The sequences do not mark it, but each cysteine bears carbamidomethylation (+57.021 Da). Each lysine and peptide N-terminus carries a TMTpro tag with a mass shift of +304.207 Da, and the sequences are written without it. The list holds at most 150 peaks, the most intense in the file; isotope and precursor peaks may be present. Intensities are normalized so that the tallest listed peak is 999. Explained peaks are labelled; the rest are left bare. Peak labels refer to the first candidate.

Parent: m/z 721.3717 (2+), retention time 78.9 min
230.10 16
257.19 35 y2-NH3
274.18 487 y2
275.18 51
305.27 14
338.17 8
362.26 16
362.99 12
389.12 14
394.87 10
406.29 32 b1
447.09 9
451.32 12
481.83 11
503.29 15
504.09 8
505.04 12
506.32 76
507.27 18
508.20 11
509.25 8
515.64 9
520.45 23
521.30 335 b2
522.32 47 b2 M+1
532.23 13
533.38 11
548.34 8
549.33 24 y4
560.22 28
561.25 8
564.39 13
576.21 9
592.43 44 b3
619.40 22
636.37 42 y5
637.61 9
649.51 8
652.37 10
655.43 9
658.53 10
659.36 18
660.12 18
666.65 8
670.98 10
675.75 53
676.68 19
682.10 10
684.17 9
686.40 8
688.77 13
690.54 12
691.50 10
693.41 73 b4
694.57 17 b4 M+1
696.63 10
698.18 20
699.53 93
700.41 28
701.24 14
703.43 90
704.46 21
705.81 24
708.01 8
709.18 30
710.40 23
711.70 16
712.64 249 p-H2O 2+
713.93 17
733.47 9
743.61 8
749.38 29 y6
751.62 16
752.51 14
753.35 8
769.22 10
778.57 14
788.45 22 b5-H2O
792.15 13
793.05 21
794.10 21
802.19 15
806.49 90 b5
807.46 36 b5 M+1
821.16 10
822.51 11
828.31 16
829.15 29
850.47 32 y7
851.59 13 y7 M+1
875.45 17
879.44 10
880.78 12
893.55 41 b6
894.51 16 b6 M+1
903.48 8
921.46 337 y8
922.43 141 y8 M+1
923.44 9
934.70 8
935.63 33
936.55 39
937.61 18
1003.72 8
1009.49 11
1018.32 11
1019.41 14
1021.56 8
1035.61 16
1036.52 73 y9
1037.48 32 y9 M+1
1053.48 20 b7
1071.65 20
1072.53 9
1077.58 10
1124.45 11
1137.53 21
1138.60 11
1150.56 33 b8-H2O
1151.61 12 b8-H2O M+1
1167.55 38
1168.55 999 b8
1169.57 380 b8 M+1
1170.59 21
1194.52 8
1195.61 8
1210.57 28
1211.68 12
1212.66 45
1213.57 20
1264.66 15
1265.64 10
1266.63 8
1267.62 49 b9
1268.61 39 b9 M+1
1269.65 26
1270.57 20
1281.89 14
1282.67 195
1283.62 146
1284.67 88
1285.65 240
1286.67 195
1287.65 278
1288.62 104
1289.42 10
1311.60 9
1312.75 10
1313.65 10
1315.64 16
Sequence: TDATLSCDVR (confident, 99%)
Mods: only the fixed ones
Formula: C52[13C]7H101N15[15N]2O22S
Mass error: +5.9 ppm
Cleavages seen: 9 of 9
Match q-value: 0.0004
Protein match: Nectin-2 (NECTIN2, Q92692)
Taxon: Homo sapiens
Observed mass: 1440.729 Da

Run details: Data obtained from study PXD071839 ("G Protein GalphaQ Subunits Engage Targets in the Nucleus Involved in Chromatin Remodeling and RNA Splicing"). The sample is from Homo sapiens. Recorded for this sample: strain: HEK293A; material: cells; extract: streptavidin pulldown of biotinylated proteins; multiplexed conditions: Galphaq(Q209L)-TurboID, Galphaq(wild type)-TurboID, TurboID-CaaX control. Proteolytic enzyme: trypsin. Acquisition details: instrument Orbitrap Fusion, fragmentation CID. Fragment masses are of low resolution, good to about 0.5 m/z.